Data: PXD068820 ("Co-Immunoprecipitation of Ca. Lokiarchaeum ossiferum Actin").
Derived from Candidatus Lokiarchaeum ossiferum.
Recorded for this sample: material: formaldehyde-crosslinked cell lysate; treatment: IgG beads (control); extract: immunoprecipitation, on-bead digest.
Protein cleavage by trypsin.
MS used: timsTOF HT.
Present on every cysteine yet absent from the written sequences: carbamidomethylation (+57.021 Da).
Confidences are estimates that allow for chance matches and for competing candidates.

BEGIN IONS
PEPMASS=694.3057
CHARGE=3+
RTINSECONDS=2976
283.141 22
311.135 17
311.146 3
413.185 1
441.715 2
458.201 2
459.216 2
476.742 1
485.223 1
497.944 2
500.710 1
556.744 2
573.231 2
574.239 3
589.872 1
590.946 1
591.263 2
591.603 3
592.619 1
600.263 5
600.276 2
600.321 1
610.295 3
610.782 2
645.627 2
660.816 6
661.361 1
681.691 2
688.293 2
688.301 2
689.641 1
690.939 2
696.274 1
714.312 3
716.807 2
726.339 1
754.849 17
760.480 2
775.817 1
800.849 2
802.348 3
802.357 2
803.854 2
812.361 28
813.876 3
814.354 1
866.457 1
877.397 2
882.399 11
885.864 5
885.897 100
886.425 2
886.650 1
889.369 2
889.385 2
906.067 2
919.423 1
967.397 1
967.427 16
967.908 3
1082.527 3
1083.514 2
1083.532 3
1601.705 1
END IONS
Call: FYFDGMTHISPASYEGMK, probability 99%
Modifications: none | Chemical formula: C95H133N21O28S2 | Theoretical neutral mass: 2079.9070 Da | Mass error: -5.6 ppm | Bonds covered: 12 of 17 | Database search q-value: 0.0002 | Protein: Aromatic-amino-acid aminotransferase 2 (NEF87_002444, A0ABY6HUD6) | Location: 205-222 | Order taken from the database: P11-A12, S13-M17
Marked peaks:
m/z 283.141: a2
m/z 311.135: b2
m/z 458.201: b3
m/z 485.223: y9 2+
m/z 556.744: b9 2+
m/z 573.231: b4
m/z 591.263: b10-H2O 2+
m/z 600.263: b10 2+
m/z 610.295: y11 2+
m/z 660.816: y12 2+
m/z 688.301: precursor-H2O 3+
m/z 714.312: y6
m/z 726.339: y13 2+
m/z 754.849: y14 2+
m/z 803.854: y15-NH3 2+
m/z 812.361: y15 2+
m/z 877.397: y16-NH3 2+
m/z 882.399: y8
m/z 885.897: y16 2+
m/z 967.427: y17 2+
m/z 967.908: b17 2+
m/z 1082.527: y10
m/z 1083.532: y10 isotope